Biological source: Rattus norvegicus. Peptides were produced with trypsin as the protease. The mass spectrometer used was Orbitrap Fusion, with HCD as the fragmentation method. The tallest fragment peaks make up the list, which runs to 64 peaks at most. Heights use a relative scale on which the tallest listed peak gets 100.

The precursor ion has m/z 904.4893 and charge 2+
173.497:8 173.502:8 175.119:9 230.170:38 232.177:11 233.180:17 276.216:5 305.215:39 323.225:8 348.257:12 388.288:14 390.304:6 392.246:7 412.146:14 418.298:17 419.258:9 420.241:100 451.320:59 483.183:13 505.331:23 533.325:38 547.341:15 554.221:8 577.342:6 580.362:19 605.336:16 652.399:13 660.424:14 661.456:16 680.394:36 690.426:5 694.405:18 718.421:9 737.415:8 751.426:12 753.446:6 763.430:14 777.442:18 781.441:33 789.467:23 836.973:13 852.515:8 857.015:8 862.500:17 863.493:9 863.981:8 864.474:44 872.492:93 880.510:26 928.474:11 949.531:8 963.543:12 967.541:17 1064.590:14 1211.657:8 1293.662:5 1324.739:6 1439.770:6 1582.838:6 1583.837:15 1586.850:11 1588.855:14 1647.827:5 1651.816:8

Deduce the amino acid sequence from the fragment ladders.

At charge 2+, a precursor m/z of 904.4893 gives a neutral mass of 1806.964 Da.

Series: y; read from: C-terminus; start: water plus a proton (19.018):
y1 451.320: +432.302 = K(+304.21)
y2 580.362: +129.042 = E
y3 694.405: +114.043 = N
y5 928.474: +234.069 = possibly M(+15.99) + S
MH+ exceeds the last y ion by 879.50, corresponding to a gap that this step does not resolve

b ladder as read from the N-terminus, with a proton (1.007) as the base:
b1 420.241: +419.234 = D with the terminal +304.21
b2 533.325: +113.084 = L/I
b3 680.394: +147.069 = F
b4 781.441: +101.047 = T
b5 880.510: +99.069 = V
b6 967.541: +87.031 = S

Given the precursor mass, the b ion at 967.541 and the y ion at 694.405 break bonds that are 147.03 apart: M(+15.99)

We match the spectrum to [TMTpro]-DIFTVSM[Oxidation]NEK[TMTpro], calculated mass 1806.968 Da. The ladders do not distinguish L from I.

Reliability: almost certain, 99%
Labelled peaks: 305.215 -> cleaved tag, 392.246 -> a1, 420.241 -> b1, 451.320 -> y1, 505.331 -> a2, 533.325 -> b2, 580.362 -> y2, 652.399 -> a3, 680.394 -> b3, 694.405 -> y3, 753.446 -> a4, 763.430 -> b4-H2O, 777.442 -> y4-CH4SO, 781.441 -> b4, 852.515 -> a5, 862.500 -> b5-H2O, 864.474 -> y5-CH4SO, 872.492 -> precursor-CH4SO++, 880.510 -> b5, 928.474 -> y5, 949.531 -> b6-H2O, 963.543 -> y6-CH4SO, 967.541 -> b6, 1064.590 -> y7-CH4SO, 1211.657 -> y8-CH4SO, 1293.662 -> b9-CH4SO, 1324.739 -> y9-CH4SO